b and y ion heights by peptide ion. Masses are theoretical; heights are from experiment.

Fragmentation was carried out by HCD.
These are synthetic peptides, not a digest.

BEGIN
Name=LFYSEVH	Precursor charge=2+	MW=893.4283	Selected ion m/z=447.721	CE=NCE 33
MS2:
156.08/999 y1
255.15/300 y2
261.16/130 b2
384.19/70 y3
471.22/270 y4
634.28/460 y5
781.35/140 y6
END

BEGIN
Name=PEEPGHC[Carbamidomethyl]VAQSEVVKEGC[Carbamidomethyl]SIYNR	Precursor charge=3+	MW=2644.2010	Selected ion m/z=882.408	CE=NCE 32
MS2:
175.12/210 y1
227.10/579 b2
356.15/894 b3
563.77/315 y9^2
596.76/158 b11^2
613.30/158 y10^2
647.28/263 b6
652.34/158 y5
661.28/421 b12^2
710.81/421 b13^2
760.35/158 b14^2
812.37/105 y6
869.39/894 y7
870.42/631 y15^2
998.44/894 y8
999.97/315 y17^2
1068.50/210 y18^2
1097.01/158 y19^2
1097.50/210 b20^2
1126.53/631 y9
1145.54/999 y20^2
1225.60/315 y10
1324.67/158 y11
1420.62/263 b13
1519.68/105 b14
END

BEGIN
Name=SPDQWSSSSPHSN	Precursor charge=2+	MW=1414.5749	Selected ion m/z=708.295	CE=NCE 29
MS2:
185.09/250 b2
220.09/120 y2
300.12/410 b3
357.15/230 y3
428.18/689 b4
454.20/609 y4
541.24/210 y5
598.75/300 b11^2
614.26/310 b5
628.27/250 y6
642.27/190 b12^2
664.78/220 y12^2
715.30/410 y7
802.33/999 y8
962.39/80 b9
988.41/659 y9
1116.47/80 y10
1196.50/50 b11
1231.50/230 y11
END

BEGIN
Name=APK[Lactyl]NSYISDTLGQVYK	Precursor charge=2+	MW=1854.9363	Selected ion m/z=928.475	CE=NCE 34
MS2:
147.11/999 y1
169.10/290 b2
310.18/648 y2
369.21/550 b3
409.24/261 y3
594.32/374 y5
1010.52/661 y9
1123.60/417 y10
1373.69/412 y12
1487.74/580 y13
END